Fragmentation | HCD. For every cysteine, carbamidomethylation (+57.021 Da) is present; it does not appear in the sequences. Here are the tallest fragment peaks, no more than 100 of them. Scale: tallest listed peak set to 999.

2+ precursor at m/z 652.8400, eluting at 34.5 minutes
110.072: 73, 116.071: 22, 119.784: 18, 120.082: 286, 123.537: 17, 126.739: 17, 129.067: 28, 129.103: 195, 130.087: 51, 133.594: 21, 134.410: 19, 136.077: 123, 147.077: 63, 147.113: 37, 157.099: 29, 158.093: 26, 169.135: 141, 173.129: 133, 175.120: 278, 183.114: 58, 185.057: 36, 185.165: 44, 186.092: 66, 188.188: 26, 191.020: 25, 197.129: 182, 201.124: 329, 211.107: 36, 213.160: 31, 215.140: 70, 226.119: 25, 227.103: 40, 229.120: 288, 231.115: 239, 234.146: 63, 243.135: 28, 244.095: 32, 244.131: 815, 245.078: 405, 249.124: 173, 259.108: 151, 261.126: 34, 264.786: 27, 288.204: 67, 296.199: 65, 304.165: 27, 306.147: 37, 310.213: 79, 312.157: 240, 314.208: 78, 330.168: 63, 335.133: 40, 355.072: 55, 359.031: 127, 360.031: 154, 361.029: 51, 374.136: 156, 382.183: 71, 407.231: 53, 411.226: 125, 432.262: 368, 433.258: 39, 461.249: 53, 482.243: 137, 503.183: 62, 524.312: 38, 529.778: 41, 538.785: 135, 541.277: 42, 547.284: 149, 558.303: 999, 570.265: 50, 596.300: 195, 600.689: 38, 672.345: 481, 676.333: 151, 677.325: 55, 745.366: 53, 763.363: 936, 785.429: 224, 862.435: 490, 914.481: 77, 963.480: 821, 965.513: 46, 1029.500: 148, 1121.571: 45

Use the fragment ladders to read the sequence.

At charge 2+, a precursor m/z of 652.8400 gives a neutral mass of 1303.665 Da.

y ladder from the C-terminus, baseline water + proton = 19.018:
y1 175.120: +156.102 = R
y2 304.165: +129.045 = E
y3 432.262: +128.097 = K
y4 547.284: +115.022 = D
y5 676.333: +129.049 = E
y6 763.363: +87.030 = S
y7 862.435: +99.072 = V
y8 963.480: +101.045 = T
Mass difference, last y ion to MH+: 341.19 = residues left unassigned

From these steps alone: (341.19 Da)TVSEDKER.

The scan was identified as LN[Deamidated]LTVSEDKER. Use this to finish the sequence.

- LN[Deamidated]L: calculated 341.195, observed 341.19
Total: 1303.662 Da calculated, 1303.665 Da from the precursor.

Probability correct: 99%
Peaks accounted for: y1-17 = 158.093, y1 = 175.120, a2 = 201.124, b2-18 = 211.107, b2 = 229.120, y2 = 304.165, internal N[Deamidated]LT-18 = 312.157, a3 = 314.208, internal N[Deamidated]LT = 330.168, y6^2 = 382.183, y3 = 432.262, y8^2 = 482.243, b5-18 = 524.312, y9-18^2 = 529.778, y9^2 = 538.785, y4 = 547.284, y10^2 = 596.300, y5 = 676.333, y6 = 763.363, y7 = 862.435, y8 = 963.480